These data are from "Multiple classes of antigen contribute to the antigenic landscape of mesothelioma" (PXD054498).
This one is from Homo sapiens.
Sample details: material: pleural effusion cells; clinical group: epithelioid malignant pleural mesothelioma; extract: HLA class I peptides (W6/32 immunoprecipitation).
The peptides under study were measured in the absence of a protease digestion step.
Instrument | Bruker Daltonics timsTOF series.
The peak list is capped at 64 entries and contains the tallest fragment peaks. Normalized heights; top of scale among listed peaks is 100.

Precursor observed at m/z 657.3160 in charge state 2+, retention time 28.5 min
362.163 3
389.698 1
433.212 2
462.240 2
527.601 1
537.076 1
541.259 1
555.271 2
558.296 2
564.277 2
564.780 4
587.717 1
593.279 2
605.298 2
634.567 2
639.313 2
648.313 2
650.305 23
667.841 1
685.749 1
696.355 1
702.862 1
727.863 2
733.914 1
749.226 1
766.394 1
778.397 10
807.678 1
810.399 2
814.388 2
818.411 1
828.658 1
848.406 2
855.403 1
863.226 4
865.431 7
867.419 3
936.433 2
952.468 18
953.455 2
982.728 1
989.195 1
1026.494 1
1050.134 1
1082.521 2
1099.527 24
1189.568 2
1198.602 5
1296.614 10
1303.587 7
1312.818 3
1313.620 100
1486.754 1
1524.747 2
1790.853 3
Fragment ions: 462.24 = y3, 593.28 = y4, 650.31 = y5, 778.40 = y6, 389.70 = y6 2+, 865.43 = y7, 433.21 = y7 2+, 952.47 = y8, 1099.53 = y9, 1198.60 = y10, 362.16 = b3, 953.46 = b9, 555.27 = b10 2+, 848.41 = y7-NH3, 1082.52 = y9-NH3, 541.26 = y9-H2O 2+, 936.43 = b9-NH3, 648.31 = precursor-H2O 2+, 1313.62 = precursor
Candidate sequences: {"DVFSSKGMTRW": "99%"}
Modified residues: none; Chemical formula: C58H88N16O17S; Calculated monoisotopic mass: 1312.6234 Da; Backbone bonds with an ion: 10 of 10; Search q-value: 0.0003; Protein: Ras association domain-containing protein 6 (RASSF6, Q6ZTQ3); Neutral mass: 1312.617 Da; Residues whose order the peaks leave open: none